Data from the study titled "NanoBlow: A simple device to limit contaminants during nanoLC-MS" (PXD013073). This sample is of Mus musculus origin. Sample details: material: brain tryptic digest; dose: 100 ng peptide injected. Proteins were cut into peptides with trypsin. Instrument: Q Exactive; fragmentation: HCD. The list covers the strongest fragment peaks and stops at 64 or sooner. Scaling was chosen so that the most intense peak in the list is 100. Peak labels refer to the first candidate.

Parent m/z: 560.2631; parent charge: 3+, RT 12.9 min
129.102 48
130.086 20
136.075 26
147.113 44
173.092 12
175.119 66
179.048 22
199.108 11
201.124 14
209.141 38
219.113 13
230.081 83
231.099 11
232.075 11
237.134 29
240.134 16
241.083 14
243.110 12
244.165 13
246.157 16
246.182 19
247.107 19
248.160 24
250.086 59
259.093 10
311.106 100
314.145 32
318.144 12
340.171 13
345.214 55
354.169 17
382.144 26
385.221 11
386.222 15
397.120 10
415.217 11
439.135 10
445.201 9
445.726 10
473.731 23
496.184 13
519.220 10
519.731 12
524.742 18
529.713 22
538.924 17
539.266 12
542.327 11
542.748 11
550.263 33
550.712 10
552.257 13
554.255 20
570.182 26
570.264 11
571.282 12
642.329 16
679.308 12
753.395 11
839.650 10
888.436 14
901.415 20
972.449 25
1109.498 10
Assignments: 175.12: y1, 246.16: y2, 642.33: y6, 901.42: y9, 972.45: y10, 1109.50: y11, 237.13: b2, 570.26: b5, 354.17: b6²⁺, 519.22: b10²⁺, 552.26: b5-H2O, 209.14: a2, 554.26: p-H2O³⁺
Call: HVM[Oxidation]SVHASGDASHTAR
Probability: 0.90
Formula: C67H107N25O24S
Theoretical neutral mass: 1677.7642 Da
Backbone bonds with an ion: 7 of 15
Protein: Band 4.1-like protein 3 (Epb41l3, Q9WV92)
Position in protein: 701-716
Taxon: Mus musculus
Measured neutral mass: 1677.767 Da
Residues the ladder does not order: H1-V2, M3-V5, S8-D10, A11-T14